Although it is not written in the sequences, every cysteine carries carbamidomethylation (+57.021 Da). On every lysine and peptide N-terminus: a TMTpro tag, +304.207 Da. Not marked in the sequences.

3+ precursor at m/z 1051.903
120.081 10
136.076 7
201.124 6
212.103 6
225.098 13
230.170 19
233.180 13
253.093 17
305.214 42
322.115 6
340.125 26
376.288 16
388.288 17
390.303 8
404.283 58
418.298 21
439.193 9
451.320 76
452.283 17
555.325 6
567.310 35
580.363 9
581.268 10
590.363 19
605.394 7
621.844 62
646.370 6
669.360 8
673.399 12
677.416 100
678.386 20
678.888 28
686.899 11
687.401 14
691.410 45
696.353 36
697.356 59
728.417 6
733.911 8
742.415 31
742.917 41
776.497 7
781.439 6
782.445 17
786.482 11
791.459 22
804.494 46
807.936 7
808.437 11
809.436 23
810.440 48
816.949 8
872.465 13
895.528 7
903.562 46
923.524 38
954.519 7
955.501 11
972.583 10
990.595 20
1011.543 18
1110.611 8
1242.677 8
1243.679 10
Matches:
#1 VWTIVSHDLQMQTTVVGYNPEK (prob. 99%)
PTMs: only the fixed ones
Chemical formula: C130[13C]14H227N31[15N]4O41S
Theoretical neutral mass: 3152.6826 Da
Intensity explained: 65%
Protein: Contactin associated protein 2 (Cntnap2, A0A8I6GH02)
Residues: 636-657
Protein's organism: Rattus norvegicus
Peak annotations: 677.416 [y3] | 451.320 [y1] | 621.844 [b8++] | 404.283 [b1] | 903.562 [b5] | 804.494 [b4] | 691.410 [b3] | 305.214 [tag ion] | 742.917 [b10++ 13C] | 742.415 [b10++] | 678.888 [b9++ 13C] | 340.125 [internal SHD] | 791.459 [y4] | 678.386 [b9++] | 990.595 [b6] | 590.363 [b2] | 1011.543 [y6] | 253.093 [internal HD] | 376.288 [a1] | 225.098 [internal SH] | 673.399 [b3-H2O] | 808.437 [b11++ 13C] | 786.482 [b4-H2O] | 972.583 [b6-H2O] | 1243.679 [b8 13C] | 439.193 [internal VSHD] | 580.363 [y2] | 1110.611 [y7] | 1242.677 [b8] | 807.936 [b11++] | 136.076 [imm(Y)] | 954.519 [y5] | 776.497 [a4] | 212.103 [internal NP] | 322.115 [internal SHD-H2O] | 555.325 [b7-H2O++] | 201.124 [internal TV]

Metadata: Material from Rattus norvegicus was analysed. Sample conditions: material: whole brain. Cleavage enzyme: trypsin. Fragment spectra were generated by HCD and measured on Orbitrap Fusion.